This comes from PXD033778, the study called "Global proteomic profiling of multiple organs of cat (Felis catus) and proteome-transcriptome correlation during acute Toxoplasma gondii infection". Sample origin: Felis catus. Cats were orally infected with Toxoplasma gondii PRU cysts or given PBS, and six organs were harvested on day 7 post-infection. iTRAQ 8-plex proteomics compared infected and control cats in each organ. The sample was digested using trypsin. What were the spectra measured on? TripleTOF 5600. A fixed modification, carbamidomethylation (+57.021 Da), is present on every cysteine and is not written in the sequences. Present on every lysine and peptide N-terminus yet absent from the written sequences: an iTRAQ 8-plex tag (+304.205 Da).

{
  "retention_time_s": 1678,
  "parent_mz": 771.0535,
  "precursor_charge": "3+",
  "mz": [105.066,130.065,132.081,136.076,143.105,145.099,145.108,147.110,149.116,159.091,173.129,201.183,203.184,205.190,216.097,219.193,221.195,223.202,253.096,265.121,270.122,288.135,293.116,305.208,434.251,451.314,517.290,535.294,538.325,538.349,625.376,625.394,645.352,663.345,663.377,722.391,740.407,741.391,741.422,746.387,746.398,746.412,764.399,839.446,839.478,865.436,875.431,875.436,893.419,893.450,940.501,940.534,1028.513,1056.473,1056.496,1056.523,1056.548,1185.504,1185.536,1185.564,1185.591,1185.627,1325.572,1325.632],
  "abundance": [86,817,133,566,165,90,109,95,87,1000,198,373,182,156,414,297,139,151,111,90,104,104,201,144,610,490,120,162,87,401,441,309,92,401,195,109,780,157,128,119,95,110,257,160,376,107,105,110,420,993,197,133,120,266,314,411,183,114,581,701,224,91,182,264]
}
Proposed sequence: ETQTEYEWTVDSSK
Chance of being right: 0.99
Formula: C87[13C]14H155N23[15N]2O36 | Monoisotopic mass: 2310.1477 Da | Matched intensity: 48% | Bonds covered: 12 of 13 | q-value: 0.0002 | Source protein: SH3 domain-containing protein (DSP, A0ABI7XPD1) | Residues: 1961-1974 | Species: Felis catus
Peak labels: 451.314 is y1; 538.349 is y2; 625.376 is y3; 740.407 is y4; 839.478 is y5; 940.534 is y6; 434.251 is b1; 535.294 is b2; 764.399 is b4; 893.450 is b5; 1056.523 is b6; 1185.564 is b7; 722.391 is y4-H2O; 517.290 is b2-H2O; 645.352 is b3-H2O; 746.398 is b4-H2O; 875.436 is b5-H2O; 1028.513 is a6; 270.122 is int WT-H2O; 288.135 is int WT; 136.076 is Y immonium; 159.091 is W immonium